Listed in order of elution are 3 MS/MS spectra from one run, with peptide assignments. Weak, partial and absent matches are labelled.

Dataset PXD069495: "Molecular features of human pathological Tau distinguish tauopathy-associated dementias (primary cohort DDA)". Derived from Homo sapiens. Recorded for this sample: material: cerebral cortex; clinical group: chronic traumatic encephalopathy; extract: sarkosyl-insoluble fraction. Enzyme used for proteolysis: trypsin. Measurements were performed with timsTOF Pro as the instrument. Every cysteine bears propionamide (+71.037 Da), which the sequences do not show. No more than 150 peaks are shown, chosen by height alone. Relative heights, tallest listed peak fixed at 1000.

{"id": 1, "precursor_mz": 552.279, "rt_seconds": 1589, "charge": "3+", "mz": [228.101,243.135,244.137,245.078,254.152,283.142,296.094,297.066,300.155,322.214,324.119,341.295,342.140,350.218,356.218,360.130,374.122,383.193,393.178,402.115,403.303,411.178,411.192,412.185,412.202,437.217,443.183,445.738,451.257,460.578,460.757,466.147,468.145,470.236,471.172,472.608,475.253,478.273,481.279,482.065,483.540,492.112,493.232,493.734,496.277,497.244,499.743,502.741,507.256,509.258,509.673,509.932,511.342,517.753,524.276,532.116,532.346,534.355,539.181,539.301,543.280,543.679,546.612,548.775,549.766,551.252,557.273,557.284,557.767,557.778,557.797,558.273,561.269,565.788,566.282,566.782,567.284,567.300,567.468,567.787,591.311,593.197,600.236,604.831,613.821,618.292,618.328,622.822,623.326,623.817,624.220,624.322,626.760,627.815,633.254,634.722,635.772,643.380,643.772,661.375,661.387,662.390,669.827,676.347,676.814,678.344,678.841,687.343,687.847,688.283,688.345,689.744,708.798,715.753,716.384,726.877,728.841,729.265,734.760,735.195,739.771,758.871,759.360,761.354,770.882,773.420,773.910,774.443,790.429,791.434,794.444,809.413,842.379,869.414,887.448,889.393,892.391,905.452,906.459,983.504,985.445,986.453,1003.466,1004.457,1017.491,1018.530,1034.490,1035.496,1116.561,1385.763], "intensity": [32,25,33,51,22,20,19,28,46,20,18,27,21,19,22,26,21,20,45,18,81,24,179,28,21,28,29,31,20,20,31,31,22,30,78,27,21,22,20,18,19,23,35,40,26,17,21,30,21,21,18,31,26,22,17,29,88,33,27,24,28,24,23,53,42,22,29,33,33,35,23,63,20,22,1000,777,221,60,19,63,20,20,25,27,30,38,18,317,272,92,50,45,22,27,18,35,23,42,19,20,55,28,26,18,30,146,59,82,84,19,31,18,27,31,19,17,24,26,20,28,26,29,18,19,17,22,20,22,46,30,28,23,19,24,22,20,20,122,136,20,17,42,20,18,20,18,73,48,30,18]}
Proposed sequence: EGLE(-18.01)LPEDEEEKKK
Assignment confidence: 0.80
Competing matches: E(-18.01)GLELPEDEEEKKK 0.10
Peaks accounted for, assuming the first:
m/z 566.282: y9^2+
m/z 566.782: y9^2+ M+1
m/z 622.822: y10^2+
m/z 623.326: y10^2+ M+1
m/z 567.284: y9^2+ M+2
m/z 411.192: b4
m/z 678.344: y11^2+
m/z 906.459: y7 M+1
m/z 905.452: y7
m/z 532.346: y4
m/z 403.303: y3
m/z 471.172: int PEDE
m/z 1034.490: y8
m/z 567.787: y9^2+ M+3
m/z 678.841: y11^2+ M+1
m/z 661.387: y5
m/z 245.078: int ED
m/z 1035.496: y8 M+1
m/z 300.155: b3
m/z 790.429: y6
m/z 393.178: b4-H2O
m/z 643.380: y5-H2O
m/z 557.778: y9-H2O^2+ M+1
m/z 557.767: y9-NH3^2+
m/z 791.434: y6 M+1
m/z 613.821: y10-H2O^2+
m/z 557.273: y9-H2O^2+
m/z 662.390: y5 M+1
m/z 669.827: y11-NH3^2+
m/z 496.277: a5
m/z 887.448: y7-H2O
m/z 517.753: y8^2+
m/z 374.122: int EDE
m/z 383.193: a4
m/z 524.276: b5

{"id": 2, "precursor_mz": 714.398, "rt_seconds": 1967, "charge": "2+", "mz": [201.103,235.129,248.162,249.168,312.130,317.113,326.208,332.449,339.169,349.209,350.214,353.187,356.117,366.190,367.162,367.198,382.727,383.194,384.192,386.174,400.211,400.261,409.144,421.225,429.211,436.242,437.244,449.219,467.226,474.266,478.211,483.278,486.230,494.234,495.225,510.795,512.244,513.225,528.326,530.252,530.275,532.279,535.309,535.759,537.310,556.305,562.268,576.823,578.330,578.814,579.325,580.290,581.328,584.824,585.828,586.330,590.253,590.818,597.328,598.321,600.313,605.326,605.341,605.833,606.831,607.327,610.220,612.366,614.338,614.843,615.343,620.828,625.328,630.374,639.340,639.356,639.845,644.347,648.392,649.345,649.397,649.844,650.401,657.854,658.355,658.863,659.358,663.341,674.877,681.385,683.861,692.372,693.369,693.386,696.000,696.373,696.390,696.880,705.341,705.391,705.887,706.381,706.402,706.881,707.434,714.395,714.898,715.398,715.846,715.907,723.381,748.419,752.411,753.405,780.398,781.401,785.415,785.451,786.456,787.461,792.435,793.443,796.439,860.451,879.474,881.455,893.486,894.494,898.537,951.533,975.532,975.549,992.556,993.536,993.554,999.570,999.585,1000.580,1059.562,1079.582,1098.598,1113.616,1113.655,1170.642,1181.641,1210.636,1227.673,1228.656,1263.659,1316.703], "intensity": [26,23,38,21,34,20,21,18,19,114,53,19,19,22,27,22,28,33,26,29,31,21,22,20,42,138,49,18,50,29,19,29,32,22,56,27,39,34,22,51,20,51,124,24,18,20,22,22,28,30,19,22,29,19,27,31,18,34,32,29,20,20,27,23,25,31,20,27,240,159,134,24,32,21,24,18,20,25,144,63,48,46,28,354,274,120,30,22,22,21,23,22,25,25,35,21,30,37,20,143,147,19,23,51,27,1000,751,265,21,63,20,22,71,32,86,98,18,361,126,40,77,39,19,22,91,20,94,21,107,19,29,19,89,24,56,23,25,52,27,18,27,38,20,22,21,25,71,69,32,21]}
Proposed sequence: LSGGNTLHLVSTTK
Assignment confidence: 0.99
Competing matches: none close
Molecular formula: C61H106N18O21; Protein's organism: Homo sapiens; Order not fixed by the main ion series: T13-K14
Peaks accounted for:
m/z 714.395: p^2+
m/z 714.898: p^2+ M+1
m/z 785.451: y7
m/z 657.854: y13^2+
m/z 658.355: y13^2+ M+1
m/z 715.398: p^2+ M+2
m/z 614.338: y12^2+
m/z 614.843: y12^2+ M+1
m/z 705.887: p-NH3^2+
m/z 648.392: y6
m/z 705.391: p-H2O^2+
m/z 436.242: y4
m/z 615.343: y12^2+ M+2
m/z 786.456: y7 M+1
m/z 535.309: y5
m/z 658.863: y13^2+ M+2
m/z 349.209: y3
m/z 898.537: y8
m/z 893.486: b9
m/z 992.556: b10
m/z 780.398: b8
m/z 1227.673: y12
m/z 649.345: y13-NH3^2+
m/z 993.554: b10 M+1
m/z 350.214: y3 M+1
m/z 530.252: b6
m/z 437.244: y4 M+1
m/z 649.397: y6 M+1
m/z 649.844: y13-NH3^2+ M+1
m/z 429.211: b5
m/z 787.461: y7 M+2
m/z 512.244: b6-H2O
m/z 1113.616: y10
m/z 248.162: y2
m/z 590.818: b12^2+
m/z 513.225: b6-NH3
m/z 625.328: b7-H2O
m/z 1263.659: b13-H2O
m/z 586.330: y11^2+ M+1
m/z 975.532: b10-NH3
m/z 650.401: y6 M+2
m/z 585.828: y11^2+
m/z 605.341: y12-H2O^2+
m/z 999.585: y9
m/z 1210.636: y12-NH3
m/z 605.833: y12-NH3^2+
m/z 576.823: y11-H2O^2+
m/z 1170.642: y11
m/z 630.374: y6-H2O
m/z 894.494: b9 M+1
m/z 1079.582: b11

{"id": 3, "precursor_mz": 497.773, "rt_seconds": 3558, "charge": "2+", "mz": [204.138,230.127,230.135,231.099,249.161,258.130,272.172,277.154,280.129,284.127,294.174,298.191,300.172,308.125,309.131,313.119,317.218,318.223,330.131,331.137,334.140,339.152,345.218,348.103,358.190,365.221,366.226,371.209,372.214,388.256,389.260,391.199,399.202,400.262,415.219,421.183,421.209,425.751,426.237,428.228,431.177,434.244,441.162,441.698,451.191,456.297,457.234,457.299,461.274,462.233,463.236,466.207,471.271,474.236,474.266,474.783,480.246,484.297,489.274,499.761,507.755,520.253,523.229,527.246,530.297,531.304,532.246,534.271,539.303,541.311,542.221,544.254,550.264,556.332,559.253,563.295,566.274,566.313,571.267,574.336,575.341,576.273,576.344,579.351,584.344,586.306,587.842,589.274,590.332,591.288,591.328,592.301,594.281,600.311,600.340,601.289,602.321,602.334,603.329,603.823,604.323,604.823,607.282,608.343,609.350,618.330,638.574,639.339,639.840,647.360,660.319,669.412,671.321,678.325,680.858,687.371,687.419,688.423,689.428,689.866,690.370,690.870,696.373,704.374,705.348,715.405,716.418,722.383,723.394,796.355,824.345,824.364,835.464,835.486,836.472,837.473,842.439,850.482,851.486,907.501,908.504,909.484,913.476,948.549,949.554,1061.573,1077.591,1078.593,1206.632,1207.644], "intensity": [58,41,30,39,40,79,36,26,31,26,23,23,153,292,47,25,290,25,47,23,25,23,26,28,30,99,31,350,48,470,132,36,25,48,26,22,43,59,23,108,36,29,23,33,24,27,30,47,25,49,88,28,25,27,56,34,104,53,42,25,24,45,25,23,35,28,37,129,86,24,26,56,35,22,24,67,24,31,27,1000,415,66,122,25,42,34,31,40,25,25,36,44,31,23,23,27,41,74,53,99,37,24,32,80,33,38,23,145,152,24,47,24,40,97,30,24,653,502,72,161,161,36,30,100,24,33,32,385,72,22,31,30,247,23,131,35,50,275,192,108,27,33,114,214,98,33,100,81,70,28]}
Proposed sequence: SGYLWAIGK
Assignment confidence: 0.99
Competing matches: none close
Molecular formula: C48H71N11O12; Protein's organism: Homo sapiens; Order not fixed by the main ion series: I7-K9
Peaks accounted for:
m/z 574.336: y5
m/z 687.419: y6
m/z 688.423: y6 M+1
m/z 388.256: y4
m/z 575.341: y5 M+1
m/z 371.209: int LWA
m/z 308.125: b3
m/z 317.218: y3
m/z 850.482: y7
m/z 851.486: y7 M+1
m/z 389.260: y4 M+1
m/z 534.271: int YLWA
m/z 576.344: y5 M+2
m/z 428.228: int WAIG
m/z 907.501: y8
m/z 678.325: b6
m/z 463.236: int YLW
m/z 689.428: y6 M+2
m/z 372.214: int LWA M+1
m/z 660.319: b6-H2O
m/z 309.131: b3 M+1
m/z 520.253: int GYLW
m/z 421.209: b4
m/z 589.274: b5-H2O
m/z 607.282: b5
m/z 280.129: a3
m/z 908.504: y8 M+1
m/z 318.223: y3 M+1